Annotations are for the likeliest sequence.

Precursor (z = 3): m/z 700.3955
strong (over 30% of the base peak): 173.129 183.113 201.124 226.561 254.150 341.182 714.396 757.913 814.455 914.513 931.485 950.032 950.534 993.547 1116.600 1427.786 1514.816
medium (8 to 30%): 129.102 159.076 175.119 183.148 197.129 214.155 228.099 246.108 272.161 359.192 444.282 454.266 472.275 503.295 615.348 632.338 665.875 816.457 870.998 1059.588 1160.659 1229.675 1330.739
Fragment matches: 175.12 is y1 +R; 503.30 is y4 +QSL; 632.34 is y5 +E; 816.46 is y7 +AL; 931.49 is y8 +D; 1059.59 is y9 +K; 1116.60 is y10 +G; 1229.68 is y11 +L; 615.35 is y11^2+; 1330.74 is y12 +T; 665.88 is y12^2+; 1427.79 is y13 +P; 714.40 is y13^2+; 1514.82 is y14 +S; 757.91 is y14^2+; 814.46 is y15^2+ +I; 871.00 is y16^2+ +L; 914.51 is y17^2+ +S; 950.03 is y18^2+ +A; 993.55 is y19^2+ +S; 201.12 is b2 +IS; 272.16 is b3 +A; 359.19 is b4 +S; 472.28 is b5 +L; 183.11 is b2-H2O; 254.15 is b3-H2O; 341.18 is b4-H2O; 454.27 is b5-H2O; 173.13 is a2; 444.28 is a5; 159.08 is int SA; 228.10 is int SAS-H2O; 246.11 is int SAS; 950.53 is y18^2+ M+1
Potential peptides:
1) ISASLISPTLGKDALEQSLR (prob. 0.99)
Modified residues: none
Mass error: +0.6 ppm
Explained intensity: 89%
Bonds covered: 16 of 19
Protein match: Protein translocase subunit SecD (secD, H9UE72)
Location: 294-313
Species: Fervidobacterium pennivorans
Observed mass: 2098.165 Da

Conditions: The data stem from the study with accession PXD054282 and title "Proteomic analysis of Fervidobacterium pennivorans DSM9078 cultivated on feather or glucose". Species of origin: Fervidobacterium pennivorans DSM 9078. Conditions of this sample: strain: DSM 9078; genome: CP003260. Digest: trypsin. Run on Orbitrap Exploris 480.